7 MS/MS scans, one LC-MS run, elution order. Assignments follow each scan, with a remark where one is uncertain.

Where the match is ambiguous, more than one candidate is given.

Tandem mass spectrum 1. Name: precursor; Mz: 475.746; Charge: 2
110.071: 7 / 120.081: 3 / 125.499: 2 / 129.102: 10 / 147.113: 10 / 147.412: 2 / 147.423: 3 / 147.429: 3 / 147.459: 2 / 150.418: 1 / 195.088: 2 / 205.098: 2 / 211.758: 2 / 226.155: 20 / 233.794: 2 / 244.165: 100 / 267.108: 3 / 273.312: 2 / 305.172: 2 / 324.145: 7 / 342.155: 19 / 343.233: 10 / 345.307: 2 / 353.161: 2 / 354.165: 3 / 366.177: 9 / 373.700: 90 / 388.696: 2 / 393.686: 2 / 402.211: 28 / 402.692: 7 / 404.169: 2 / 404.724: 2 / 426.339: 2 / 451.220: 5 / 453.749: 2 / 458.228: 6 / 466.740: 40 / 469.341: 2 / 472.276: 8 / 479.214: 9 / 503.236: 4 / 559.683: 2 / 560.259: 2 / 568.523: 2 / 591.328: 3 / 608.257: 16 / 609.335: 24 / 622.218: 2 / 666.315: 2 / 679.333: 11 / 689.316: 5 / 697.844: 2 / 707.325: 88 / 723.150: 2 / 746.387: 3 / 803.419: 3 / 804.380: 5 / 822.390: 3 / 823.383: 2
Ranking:
1. FGHHEVPK: almost certain
Molecular formula: C44H63N13O11
Precursor neutral mass: 949.477 Da
Fragment annotation:
110.071: immonium H
120.081: immonium F
129.102: y1-H2O
147.113: y1
195.088: int. GH
205.098: b2
226.155: y2-H2O
244.165: y2
267.108: int. HE
305.172: y5(2+)
324.145: b3-H2O
342.155: b3
343.233: y3
354.165: b6(2+)
366.177: int. HEV
373.700: y6(2+)
393.686: b7-H2O(2+)
402.211: y7(2+)
402.692: b7(2+)
404.169: int. HHE
451.220: a4
466.740: precursor-H2O(2+)
472.276: y4
479.214: b4
503.236: int. HHEV
591.328: y5-H2O
608.257: b5
609.335: y5
679.333: a6
689.316: b6-H2O
707.325: b6
746.387: y6
803.419: y7
804.380: b7

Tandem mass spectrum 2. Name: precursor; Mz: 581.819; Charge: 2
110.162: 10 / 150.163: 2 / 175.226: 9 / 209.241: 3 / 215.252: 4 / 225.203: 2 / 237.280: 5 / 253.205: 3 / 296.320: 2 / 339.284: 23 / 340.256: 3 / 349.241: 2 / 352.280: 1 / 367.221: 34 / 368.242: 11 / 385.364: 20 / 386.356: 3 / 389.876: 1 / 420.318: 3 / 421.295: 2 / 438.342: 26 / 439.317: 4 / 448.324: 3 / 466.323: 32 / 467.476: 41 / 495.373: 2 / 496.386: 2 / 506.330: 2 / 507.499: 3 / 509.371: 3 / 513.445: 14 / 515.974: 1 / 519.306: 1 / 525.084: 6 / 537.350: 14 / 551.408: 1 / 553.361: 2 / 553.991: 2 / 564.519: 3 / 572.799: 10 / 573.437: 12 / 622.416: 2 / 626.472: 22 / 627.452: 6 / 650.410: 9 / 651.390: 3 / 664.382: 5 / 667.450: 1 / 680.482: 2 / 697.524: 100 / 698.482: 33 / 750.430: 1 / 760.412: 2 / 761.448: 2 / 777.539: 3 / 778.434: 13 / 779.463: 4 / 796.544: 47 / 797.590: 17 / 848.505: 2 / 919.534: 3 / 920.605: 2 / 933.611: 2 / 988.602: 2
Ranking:
1. GGDHVALQPLR: about even
Precursor neutral mass: 1161.623 Da
Fragment annotation:
779.463: y7-NH3

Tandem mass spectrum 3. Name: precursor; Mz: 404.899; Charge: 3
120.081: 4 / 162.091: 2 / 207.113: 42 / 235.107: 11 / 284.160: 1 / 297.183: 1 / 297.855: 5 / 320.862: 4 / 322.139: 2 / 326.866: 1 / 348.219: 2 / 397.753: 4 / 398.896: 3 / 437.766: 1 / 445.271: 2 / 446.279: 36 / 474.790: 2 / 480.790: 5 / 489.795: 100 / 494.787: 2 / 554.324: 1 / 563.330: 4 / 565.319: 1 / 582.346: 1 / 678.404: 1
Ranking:
1. SFSPVLGPRPR: almost certain
Molecular formula: C55H89N17O14
Precursor neutral mass: 1211.675 Da
Fragment annotation:
120.081: immonium F
207.113: a2
235.107: b2
284.160: int. SPV
297.855: y8(3+)
322.139: b3
326.866: y9(3+)
348.219: y6(2+)
397.753: y7(2+)
398.896: precursor-H2O(3+)
437.766: y8-NH3(2+)
446.279: y8(2+)
480.790: y9-H2O(2+)
489.795: y9(2+)
554.324: y10-H2O(2+)
563.330: y10(2+)
565.319: y5-NH3
582.346: y5
678.404: y6-NH3

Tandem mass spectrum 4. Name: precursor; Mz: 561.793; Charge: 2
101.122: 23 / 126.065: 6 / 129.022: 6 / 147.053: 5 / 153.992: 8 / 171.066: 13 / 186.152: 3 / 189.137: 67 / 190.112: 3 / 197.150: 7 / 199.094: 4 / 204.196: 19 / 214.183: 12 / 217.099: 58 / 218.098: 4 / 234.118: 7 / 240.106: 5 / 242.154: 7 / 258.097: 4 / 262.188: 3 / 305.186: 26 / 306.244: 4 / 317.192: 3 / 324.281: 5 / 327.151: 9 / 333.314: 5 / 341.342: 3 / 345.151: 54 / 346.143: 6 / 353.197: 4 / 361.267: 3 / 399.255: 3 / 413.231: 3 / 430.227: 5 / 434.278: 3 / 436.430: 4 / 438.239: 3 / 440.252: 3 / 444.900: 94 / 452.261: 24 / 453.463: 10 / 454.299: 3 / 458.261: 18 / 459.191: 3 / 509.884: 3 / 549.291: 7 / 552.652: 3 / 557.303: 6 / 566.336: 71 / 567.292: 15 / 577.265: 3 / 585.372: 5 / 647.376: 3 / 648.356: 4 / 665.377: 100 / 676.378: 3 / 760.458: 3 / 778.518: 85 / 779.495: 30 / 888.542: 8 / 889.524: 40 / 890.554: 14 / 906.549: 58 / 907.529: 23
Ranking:
1. SEQLVNFTGK: about even
Precursor neutral mass: 1121.571 Da
Fragment annotation:
305.186: y3
557.303: b5

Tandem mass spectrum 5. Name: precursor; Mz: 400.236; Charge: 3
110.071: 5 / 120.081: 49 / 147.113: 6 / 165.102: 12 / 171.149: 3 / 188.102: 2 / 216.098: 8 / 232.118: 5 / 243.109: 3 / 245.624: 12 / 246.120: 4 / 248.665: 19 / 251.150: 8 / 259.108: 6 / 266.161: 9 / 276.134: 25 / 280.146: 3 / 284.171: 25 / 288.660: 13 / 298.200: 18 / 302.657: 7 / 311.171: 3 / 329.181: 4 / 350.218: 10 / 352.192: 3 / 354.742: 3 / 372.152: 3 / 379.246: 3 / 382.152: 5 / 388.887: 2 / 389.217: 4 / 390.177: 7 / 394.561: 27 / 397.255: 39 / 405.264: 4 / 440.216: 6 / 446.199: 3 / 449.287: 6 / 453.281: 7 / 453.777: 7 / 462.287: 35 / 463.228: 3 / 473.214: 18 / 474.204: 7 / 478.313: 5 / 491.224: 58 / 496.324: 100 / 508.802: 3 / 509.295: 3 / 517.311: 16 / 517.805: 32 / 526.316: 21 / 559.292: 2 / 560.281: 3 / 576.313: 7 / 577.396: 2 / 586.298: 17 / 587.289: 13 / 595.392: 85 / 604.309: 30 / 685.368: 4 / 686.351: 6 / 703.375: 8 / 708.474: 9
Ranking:
1. FQNTLVVLHK: almost certain
Molecular formula: C56H91N15O14
Precursor neutral mass: 1197.686 Da
Fragment annotation:
110.071: immonium H
120.081: immonium F
147.113: y1
188.102: int. NT-CO
216.098: int. NT
243.109: int. QN
248.665: y4(2+)
251.150: int. LH
259.108: b2-NH3
266.161: y2-H2O
276.134: b2
284.171: y2
298.200: y5(2+)
311.171: int. NTL-H2O
329.181: int. NTL
350.218: int. VLH
354.742: y6(2+)
379.246: y3-H2O
390.177: b3
394.561: precursor-NH3(3+)
397.255: y3
405.264: y7(2+)
449.287: int. VVLH
453.281: y8-H2O(2+)
453.777: y8-NH3(2+)
462.287: y8(2+)
463.228: a4
473.214: b4-H2O
478.313: y4-H2O
491.224: b4
496.324: y4
517.311: y9-H2O(2+)
517.805: y9-NH3(2+)
526.316: y9(2+)
576.313: a5
586.298: b5-H2O
595.392: y5
604.309: b5
685.368: b6-H2O
686.351: b6-NH3
703.375: b6
708.474: y6

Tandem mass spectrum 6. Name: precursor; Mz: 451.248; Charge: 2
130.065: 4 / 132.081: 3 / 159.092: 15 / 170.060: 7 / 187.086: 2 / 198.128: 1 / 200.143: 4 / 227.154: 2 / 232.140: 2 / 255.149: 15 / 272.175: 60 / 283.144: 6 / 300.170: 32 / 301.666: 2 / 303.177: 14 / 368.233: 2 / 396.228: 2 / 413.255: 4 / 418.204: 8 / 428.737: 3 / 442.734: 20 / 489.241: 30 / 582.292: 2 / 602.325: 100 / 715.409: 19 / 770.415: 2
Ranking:
1. WLLADAGR: almost certain
Molecular formula: C41H64N12O11
Precursor neutral mass: 900.481 Da
Fragment annotation:
159.092: immonium W
232.140: y2
272.175: a2
300.170: b2
301.666: y6(2+)
303.177: y3
413.255: b3
418.204: y4
442.734: precursor-NH3(2+)
489.241: y5
602.325: y6
715.409: y7

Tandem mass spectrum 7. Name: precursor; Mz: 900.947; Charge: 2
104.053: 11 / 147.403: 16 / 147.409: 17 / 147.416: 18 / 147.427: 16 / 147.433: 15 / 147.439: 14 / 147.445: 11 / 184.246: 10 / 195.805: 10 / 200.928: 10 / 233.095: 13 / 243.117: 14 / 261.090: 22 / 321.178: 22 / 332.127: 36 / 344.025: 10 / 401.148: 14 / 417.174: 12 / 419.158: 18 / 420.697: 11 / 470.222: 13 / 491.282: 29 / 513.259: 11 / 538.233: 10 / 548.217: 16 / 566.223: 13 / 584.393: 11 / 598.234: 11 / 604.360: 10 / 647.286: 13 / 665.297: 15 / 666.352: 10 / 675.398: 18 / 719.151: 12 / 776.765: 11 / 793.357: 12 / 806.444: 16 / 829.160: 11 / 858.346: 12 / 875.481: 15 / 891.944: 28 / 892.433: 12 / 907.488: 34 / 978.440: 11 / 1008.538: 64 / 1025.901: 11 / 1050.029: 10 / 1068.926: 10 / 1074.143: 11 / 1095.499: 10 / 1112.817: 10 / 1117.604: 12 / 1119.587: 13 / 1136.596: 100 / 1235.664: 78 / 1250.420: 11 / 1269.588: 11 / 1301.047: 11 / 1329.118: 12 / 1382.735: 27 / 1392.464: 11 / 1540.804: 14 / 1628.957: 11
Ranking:
1. MEASFVQTTMALGLSSK: almost certain
Molecular formula: C77H129N19O26S2
Precursor neutral mass: 1799.879 Da
Fragment annotation:
104.053: immonium M
233.095: a2
261.090: b2
321.178: y3
332.127: b3
401.148: b4-H2O
419.158: b4
491.282: y5
538.233: a5
548.217: b5-H2O
566.223: b5
604.360: y6
647.286: b6-H2O
665.297: b6
675.398: y7
793.357: b7
806.444: y8
891.944: precursor-H2O(2+)
892.433: precursor-NH3(2+)
907.488: y9
1008.538: y10
1136.596: y11
1235.664: y12
1382.735: y13
1540.804: y15

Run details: The fragmentation method was HCD. Sample: chemically synthesised peptides.